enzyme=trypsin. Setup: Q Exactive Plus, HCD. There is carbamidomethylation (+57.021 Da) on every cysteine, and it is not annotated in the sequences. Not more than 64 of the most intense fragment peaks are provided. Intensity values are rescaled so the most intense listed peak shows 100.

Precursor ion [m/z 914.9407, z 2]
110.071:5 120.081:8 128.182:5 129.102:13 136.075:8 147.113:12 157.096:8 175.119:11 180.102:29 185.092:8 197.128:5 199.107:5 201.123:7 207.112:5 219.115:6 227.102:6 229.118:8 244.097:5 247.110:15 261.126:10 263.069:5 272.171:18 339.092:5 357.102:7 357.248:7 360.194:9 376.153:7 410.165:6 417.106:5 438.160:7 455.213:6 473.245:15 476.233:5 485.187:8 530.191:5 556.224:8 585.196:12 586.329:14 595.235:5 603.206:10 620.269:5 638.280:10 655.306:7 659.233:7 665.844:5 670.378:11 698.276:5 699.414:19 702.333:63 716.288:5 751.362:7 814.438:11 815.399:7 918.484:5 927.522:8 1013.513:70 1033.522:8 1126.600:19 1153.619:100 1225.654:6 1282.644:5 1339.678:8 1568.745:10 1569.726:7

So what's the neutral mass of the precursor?
Take the m/z, subtract 1.00728, multiply what remains by 2, and you get 1827.867 Da.

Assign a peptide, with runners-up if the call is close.
LM[+15.9949]DNGEPELDIISNPR
Match probability: 99%
Alternative assignments: none

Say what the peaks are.
1153.619: y10; 699.414: y6; 272.171: y2; 473.245: y4; 586.329: y5; 175.119: y1; 814.438: y7; 261.126: b2; 1568.745: y14; 927.522: y8; 1339.678: y12; 659.233: b6-NH3; 376.153: b3; 455.213: int PELD; 197.128: b2-CH4SO; 530.191: b5-NH3

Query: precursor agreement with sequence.
Expected m/z 914.9409; deviation -0.2 ppm.